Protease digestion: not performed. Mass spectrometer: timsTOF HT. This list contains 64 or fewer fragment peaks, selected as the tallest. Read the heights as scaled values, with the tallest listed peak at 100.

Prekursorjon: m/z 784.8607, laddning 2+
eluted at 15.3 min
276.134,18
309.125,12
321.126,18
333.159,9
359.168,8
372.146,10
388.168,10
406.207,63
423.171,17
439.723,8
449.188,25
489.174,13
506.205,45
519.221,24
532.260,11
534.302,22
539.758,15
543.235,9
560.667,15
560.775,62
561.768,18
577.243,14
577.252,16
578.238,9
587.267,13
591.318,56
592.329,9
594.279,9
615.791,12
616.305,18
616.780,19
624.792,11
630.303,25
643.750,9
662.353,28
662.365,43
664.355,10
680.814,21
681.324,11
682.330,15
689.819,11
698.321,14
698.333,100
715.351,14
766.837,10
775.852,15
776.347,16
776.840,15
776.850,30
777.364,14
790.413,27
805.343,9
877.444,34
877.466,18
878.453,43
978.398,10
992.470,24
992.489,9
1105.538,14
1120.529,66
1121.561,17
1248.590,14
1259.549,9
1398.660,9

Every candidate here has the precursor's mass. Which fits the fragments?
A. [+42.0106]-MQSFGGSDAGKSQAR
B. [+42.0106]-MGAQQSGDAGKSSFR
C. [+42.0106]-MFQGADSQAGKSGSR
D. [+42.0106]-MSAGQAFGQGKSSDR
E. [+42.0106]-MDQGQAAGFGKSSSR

Answer: C, [+42.0106]-MFQGADSQAGKSGSR.

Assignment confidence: 99%
Peaks accounted for:
mz,ion
406.207,y4
534.302,y5 +K
591.318,y6 +G
662.353,y7 +A
790.413,y8 +Q
877.444,y9 +S
992.470,y10 +D
532.260,y11++ +A
1120.529,y12 +G
560.775,y12++
1248.590,y13 +Q
624.792,y13++
698.333,y14++ +F
321.126,b2 +[+42.0106]-MF
449.188,b3 +Q
506.205,b4 +G
577.243,b5 +A
978.398,b9
615.791,y13-H2O++
689.819,y14-NH3++
489.174,b4-NH3
775.852,p-H2O++
776.347,p-NH3++
276.134,int(FQ)
776.850,p-NH3++ iso1